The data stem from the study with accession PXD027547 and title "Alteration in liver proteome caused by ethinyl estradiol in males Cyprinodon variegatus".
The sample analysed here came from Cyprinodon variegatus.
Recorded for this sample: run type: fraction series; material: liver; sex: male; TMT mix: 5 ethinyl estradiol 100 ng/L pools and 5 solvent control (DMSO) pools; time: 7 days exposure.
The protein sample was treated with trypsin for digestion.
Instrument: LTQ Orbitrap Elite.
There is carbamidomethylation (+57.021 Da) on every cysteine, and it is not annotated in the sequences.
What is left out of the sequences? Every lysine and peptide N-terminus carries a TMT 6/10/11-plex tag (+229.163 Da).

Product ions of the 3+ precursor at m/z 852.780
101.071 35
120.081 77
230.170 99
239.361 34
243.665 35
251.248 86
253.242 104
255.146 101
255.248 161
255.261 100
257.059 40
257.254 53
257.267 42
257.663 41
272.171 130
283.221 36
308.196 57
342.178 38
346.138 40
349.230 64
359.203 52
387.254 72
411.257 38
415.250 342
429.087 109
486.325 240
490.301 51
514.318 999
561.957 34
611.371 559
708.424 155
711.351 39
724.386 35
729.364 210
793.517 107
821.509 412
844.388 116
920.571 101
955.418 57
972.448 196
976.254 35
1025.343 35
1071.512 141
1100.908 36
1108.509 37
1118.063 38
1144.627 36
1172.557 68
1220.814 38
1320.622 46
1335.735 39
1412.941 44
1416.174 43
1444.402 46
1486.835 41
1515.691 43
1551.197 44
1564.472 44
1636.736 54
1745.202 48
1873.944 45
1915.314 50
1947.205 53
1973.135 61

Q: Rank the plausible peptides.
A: GQVPPLVTTDFTVQDQGNASPR, probability 99%

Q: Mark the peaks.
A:
272.171	y2
359.203	y3
729.364	y7
844.388	y8
972.448	y9
1071.512	y10
1172.557	y11
415.250	b2
514.318	b3
611.371	b4
708.424	b5
821.509	b6
920.571	b7
255.146	y2-NH3
342.178	y3-NH3
711.351	y7-H2O
955.418	y9-NH3
387.254	a2
486.325	a3
793.517	a6
308.196	internal-PPL
411.257	internal-PLVT
101.071	imm. Q
120.081	imm. F
230.170	cleaved tag

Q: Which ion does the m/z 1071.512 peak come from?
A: m/z 1071.512: y10, the last 10 residues (VQDQGNASPR), charge 1+.

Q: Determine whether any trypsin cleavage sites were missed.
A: None.